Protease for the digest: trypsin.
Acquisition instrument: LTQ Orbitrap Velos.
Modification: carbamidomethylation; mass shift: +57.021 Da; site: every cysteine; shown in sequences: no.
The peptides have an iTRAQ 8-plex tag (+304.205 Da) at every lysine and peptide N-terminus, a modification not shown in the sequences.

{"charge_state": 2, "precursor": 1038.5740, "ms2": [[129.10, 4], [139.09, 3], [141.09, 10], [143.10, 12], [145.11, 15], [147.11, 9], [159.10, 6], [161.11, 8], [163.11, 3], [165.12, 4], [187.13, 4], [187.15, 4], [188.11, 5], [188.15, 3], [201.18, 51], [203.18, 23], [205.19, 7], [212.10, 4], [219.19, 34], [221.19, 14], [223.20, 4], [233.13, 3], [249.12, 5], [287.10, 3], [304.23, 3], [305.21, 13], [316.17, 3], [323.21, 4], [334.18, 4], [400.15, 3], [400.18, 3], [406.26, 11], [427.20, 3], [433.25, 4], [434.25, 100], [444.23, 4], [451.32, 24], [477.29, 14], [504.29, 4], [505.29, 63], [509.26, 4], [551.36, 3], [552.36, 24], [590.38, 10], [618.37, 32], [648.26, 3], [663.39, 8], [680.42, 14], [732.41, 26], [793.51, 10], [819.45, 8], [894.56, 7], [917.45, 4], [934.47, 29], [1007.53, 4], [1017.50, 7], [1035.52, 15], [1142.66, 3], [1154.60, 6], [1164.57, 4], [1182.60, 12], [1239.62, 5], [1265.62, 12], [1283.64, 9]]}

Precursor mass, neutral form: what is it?
2075.133 Da; that is (m/z − 1.00728) times 2.

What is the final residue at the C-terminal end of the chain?
K = lysine.

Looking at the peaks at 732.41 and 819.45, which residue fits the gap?
The step is 87.04; serine (S) has residue mass 87.03 and matches it.

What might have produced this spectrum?
EALNSDTFTIQTK
Certainty: 99%

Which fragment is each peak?
249.12 -> int(TF), 305.21 -> whole tag, 406.26 -> a(1), 434.25 -> b(1), 451.32 -> y(1), 477.29 -> a(2), 505.29 -> b(2), 552.36 -> y(2), 590.38 -> a(3), 618.37 -> b(3), 663.39 -> y(3)-NH3, 680.42 -> y(3), 732.41 -> b(4), 793.51 -> y(4), 819.45 -> b(5), 894.56 -> y(5), 917.45 -> b(6)-NH3, 934.47 -> b(6), 1007.53 -> a(7), 1017.50 -> b(7)-H2O, 1035.52 -> b(7), 1142.66 -> y(7), 1154.60 -> a(8), 1164.57 -> b(8)-H2O, 1182.60 -> b(8), 1265.62 -> b(9)-H2O, 1283.64 -> b(9)

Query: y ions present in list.
y1, y2, y3, y4, y5 and y7.